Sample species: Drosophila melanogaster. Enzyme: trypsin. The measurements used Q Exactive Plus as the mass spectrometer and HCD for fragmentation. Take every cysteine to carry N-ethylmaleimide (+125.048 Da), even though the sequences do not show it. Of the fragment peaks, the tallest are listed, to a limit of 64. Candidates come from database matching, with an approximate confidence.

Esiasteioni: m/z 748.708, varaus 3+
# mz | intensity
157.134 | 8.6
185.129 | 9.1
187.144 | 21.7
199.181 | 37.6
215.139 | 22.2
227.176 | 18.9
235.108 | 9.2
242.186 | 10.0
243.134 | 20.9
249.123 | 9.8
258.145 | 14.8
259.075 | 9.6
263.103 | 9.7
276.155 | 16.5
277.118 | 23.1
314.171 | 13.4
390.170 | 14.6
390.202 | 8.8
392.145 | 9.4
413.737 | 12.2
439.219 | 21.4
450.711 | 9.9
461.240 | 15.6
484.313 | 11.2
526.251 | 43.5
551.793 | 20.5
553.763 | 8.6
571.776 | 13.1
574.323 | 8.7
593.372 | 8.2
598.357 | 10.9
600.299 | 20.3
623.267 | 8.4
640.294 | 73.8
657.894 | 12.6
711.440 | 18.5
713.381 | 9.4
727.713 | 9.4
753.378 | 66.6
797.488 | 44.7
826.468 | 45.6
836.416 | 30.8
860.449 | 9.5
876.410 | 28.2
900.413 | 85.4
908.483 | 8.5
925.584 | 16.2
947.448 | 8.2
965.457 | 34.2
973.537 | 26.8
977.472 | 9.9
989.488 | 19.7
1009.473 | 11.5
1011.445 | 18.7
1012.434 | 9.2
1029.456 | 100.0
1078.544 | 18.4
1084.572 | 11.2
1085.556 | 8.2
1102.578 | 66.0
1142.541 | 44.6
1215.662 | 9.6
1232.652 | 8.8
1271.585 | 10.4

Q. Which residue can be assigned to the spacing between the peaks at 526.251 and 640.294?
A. The difference is 114.043, which corresponds to asparagine (N), residue mass 114.043.

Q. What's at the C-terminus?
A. K = lysine.

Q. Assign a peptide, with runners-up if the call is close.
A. {"ILKENLDFELEM[Oxidation]LNSYEK": "confident, 99%"}

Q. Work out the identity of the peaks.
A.
a(2)	199.181
int EL-CO	215.139
b(2)	227.176
int DF-CO	235.108
int LK	242.186
int EL	243.134
int FE-CO	249.123
y(2)-H2O	258.145
int DF	263.103
y(2)	276.155
int FE	277.118
int LEM[Oxidation]	390.170
int FEL	390.202
int DFE	392.145
b(7)(2+)	413.737
y(3)	439.219
y(7)(2+)	450.711
b(4)	484.313
y(4)	526.251
b(9)(2+)	551.793
y(9)(2+)	571.776
b(5)	598.357
y(5)-NH3	623.267
y(5)	640.294
b(6)	711.440
y(6)	753.378
b(7)	826.468
y(7)-CH4SO	836.416
y(7)	900.413
y(8)-CH4SO	965.457
b(8)	973.537
y(16)-CH4SO(2+)	977.472
y(16)(2+)	1009.473
y(8)-H2O	1011.445
y(8)-NH3	1012.434
y(8)	1029.456
y(9)-CH4SO	1078.544
b(9)-H2O	1084.572
b(9)-NH3	1085.556
b(9)	1102.578
y(9)	1142.541
b(10)	1215.662
y(10)	1271.585

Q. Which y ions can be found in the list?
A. y2, y3, y4, y5, y6, y7, y8, y9, y10 and y16.

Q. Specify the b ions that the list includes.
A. b2, b4, b5, b6, b7, b8, b9 and b10.

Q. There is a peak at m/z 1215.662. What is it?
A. m/z 1215.662: b(10), the first 10 residues (ILKENLDFEL), charge 1+.

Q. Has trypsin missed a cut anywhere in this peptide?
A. Missed after K3; count 1.